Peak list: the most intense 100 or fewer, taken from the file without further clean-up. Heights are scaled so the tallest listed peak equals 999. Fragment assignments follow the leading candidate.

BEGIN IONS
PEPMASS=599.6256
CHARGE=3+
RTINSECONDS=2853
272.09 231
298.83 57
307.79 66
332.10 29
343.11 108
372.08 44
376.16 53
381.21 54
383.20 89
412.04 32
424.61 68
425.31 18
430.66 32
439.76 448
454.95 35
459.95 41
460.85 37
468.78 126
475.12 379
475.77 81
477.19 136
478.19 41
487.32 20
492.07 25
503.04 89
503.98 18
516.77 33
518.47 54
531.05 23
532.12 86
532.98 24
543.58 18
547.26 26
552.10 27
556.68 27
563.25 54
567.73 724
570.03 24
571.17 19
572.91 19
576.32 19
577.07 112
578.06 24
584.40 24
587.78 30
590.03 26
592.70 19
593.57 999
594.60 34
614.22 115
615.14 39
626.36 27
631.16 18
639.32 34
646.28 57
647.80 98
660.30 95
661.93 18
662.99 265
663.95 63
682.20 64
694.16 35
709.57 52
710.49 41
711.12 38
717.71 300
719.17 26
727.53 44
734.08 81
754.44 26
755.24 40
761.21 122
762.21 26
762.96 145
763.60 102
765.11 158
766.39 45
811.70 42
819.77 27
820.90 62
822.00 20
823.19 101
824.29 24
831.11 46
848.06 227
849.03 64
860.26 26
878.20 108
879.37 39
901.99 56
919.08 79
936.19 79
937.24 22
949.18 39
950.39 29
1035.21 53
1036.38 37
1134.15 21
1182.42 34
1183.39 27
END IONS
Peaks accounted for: y2 = 272.09, y3 = 343.11, b5^2+ = 383.20, y7^2+ = 424.61, b6^2+ = 439.76, b7^2+ = 475.12, y4 = 503.04, y4 13C = 503.98, b8^2+ = 532.12, y10^2+ = 552.10, b9^2+ = 567.73, b3-H2O = 577.07, b3-H2O 13C = 578.06, parent-H2O^3+ = 593.57, b10^2+ = 647.80, y5 = 662.99, y5 13C = 663.95, b4 = 694.16, y13-H2O^2+ = 717.71, y6 = 734.08, b12^2+ = 762.96, b5 = 765.11, y7 = 848.06, y7 13C = 849.03, b6-H2O = 860.26, b6 = 878.20, b6 13C = 879.37, y8 = 919.08, b7 = 949.18
Top hit: (+229.16)-DSYVAIANAC(+57.02)C(+57.02)APR
Match confidence: 0.99
PTMs: a TMT 6/10/11-plex tag on the N-terminus, carbamidomethylation on C10 and carbamidomethylation on C11 | Calculated monoisotopic mass: 1795.8548 Da | Explained intensity: 62% | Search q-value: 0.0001 | Organism: Mus musculus | Neutral mass: 1795.855 Da | Order taken from the database: D1-V4, P13-R14

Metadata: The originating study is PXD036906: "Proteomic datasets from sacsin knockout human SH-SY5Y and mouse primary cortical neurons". Derived from Mus musculus. Digestion enzyme: trypsin. Fragmentation by CID. Fragment masses are of low resolution, good to about 0.5 m/z.